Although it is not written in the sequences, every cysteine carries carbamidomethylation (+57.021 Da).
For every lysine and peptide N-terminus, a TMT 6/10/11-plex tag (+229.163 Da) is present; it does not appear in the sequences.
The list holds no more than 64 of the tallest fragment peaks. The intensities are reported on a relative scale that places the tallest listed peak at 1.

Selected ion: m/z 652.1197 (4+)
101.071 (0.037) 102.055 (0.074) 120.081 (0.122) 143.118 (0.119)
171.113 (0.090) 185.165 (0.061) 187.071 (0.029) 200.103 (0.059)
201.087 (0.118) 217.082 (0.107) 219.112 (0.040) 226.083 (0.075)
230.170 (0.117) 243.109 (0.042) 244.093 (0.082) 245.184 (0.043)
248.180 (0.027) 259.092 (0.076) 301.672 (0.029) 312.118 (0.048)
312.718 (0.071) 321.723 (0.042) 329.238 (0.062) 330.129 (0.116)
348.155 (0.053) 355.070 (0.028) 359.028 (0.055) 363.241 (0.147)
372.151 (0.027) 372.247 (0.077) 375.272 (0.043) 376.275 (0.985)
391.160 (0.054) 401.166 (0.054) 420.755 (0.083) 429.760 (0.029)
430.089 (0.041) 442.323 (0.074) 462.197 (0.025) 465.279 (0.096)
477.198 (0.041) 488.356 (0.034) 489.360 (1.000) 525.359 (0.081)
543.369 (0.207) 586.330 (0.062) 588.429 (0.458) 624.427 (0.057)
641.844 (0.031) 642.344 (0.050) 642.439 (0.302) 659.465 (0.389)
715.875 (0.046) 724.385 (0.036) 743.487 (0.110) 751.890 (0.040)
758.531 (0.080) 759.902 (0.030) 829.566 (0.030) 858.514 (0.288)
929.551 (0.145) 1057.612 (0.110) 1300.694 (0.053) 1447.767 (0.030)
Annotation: 376.28 [y1], 489.36 [y2], 245.18 [y2++], 588.43 [y3], 659.47 [y4], 758.53 [y5], 829.57 [y6], 329.24 [b1], 442.32 [b2], 543.37 [b3], 642.44 [b4], 743.49 [b5], 858.51 [b6], 929.55 [b7], 1057.61 [b8], 1300.69 [b10], 1447.77 [b11], 321.72 [y4-NH3++], 525.36 [b3-H2O], 624.43 [b4-H2O], 143.12 [internal-AV-CO], 171.11 [internal-AV], 187.07 [internal-DA], 200.10 [internal-AQ], 201.09 [internal-AE], 217.08 [internal-TD], 219.11 [internal-FA], 226.08 [internal-NE-H2O], 243.11 [internal-QN], 244.09 [internal-NE], 259.09 [internal-EE], 312.12 [internal-AEE-H2O], 330.13 [internal-AEE], 348.16 [internal-EFA], 372.15 [internal-QNE], 391.16 [internal-NEF], 401.17 [internal-AEEA], 462.20 [internal-NEFA], 477.20 [internal-EFAE], 101.07 [Imm-Q], 102.06 [Imm-E], 120.08 [Imm-F], 230.17 [intact tag]
Suggested sequence: VLTVTDAQNEFAEEAVAVLK 0.99
Modifications: only the fixed ones | Formula: C111[13C]8H195N25[15N]2O37 | Calculated mass: 2604.4416 Da | Mass error: +3.1 ppm | Backbone bonds with an ion: 16 of 19 | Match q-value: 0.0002 | From protein: Threonine--tRNA ligase (thrS, A0ABX6NJM7) | Protein positions: 542-561 | Organism: Oceanidesulfovibrio marinus | Residues whose order the peaks leave open: N9-E10, A12-E14

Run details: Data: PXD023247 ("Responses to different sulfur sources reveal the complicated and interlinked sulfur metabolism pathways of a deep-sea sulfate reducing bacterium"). Species of origin: Oceanidesulfovibrio marinus. Cells lysed by sonication in 8 M urea; reduced, alkylated, trypsin digested; TMT labelled, pooled; high-pH reverse-phase fractionation; nanoLC-MS/MS on Q Exactive Plus, NSI positive mode, data-dependent acquisition. The sample: run type: fraction series; strain: CS1; material: cells. Protein digestion was performed with trypsin. Precursors were fragmented using HCD; instrument: Q Exactive Plus.